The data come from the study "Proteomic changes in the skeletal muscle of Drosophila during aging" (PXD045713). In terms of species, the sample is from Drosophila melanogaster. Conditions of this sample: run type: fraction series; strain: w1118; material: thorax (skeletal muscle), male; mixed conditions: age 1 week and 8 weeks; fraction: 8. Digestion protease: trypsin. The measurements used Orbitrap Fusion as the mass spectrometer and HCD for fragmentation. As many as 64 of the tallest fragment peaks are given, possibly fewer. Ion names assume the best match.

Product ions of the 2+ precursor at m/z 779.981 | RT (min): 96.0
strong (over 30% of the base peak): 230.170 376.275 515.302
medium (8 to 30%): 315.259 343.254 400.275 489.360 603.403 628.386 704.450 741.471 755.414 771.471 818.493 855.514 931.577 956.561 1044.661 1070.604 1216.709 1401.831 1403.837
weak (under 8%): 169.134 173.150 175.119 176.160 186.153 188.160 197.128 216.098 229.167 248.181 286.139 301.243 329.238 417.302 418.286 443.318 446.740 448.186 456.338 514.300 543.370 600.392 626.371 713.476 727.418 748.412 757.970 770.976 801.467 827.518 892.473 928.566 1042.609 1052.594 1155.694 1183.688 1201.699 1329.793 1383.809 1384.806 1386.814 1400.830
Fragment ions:
internal NT: 216.098
whole tag: 230.170
internal GDI: 286.139
a1: 315.259
b1: 343.254
y1: 376.275
b2: 400.275
y2: 489.360
b3: 515.302
a4: 600.392
y3: 603.403
b4: 628.386
y4: 704.450
a5: 713.476
b5: 741.471
prec-H2O(2+): 770.976
prec-NH3(2+): 771.471
y5-NH3: 801.467
y5: 818.493
a6: 827.518
b6: 855.514
a7: 928.566
y6: 931.577
b7: 956.561
a8: 1042.609
y7: 1044.661
b8-H2O: 1052.594
b8: 1070.604
a9: 1155.694
b9: 1183.688
y9: 1216.709
Top hit: (+229.16)-LGDILNTNIK(+229.16) 99%
Molecular formula: C64[13C]8H125N15[15N]2O20
Monoisotopic mass: 1557.9496 Da
Intensity explained: 76%
Cleavages seen: 9 of 9
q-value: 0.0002
Precursor neutral mass: 1557.947 Da